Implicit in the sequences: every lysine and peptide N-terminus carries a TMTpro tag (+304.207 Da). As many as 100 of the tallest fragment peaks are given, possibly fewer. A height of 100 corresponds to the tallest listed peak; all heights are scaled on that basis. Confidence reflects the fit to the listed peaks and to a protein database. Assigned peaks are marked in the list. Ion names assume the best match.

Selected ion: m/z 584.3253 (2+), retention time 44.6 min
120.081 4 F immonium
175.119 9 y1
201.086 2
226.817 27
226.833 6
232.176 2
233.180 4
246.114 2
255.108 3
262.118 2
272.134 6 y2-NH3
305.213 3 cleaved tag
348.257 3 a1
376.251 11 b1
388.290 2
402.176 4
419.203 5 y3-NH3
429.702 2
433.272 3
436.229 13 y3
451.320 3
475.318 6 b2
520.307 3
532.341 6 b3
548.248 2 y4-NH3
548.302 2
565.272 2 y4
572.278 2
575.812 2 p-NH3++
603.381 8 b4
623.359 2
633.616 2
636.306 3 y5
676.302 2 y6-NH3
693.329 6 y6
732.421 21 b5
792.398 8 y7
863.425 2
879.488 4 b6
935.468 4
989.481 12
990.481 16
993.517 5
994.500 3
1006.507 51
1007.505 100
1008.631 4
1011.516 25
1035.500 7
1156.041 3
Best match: AVGAEFNR - 0.99
Monoisotopic mass: 1166.6369 Da; Share of listed intensity explained: 29%; Cleavages seen: 7 of 7; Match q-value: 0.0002

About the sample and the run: Cleavage enzyme: trypsin. For these measurements the instrument was Orbitrap Fusion Lumos.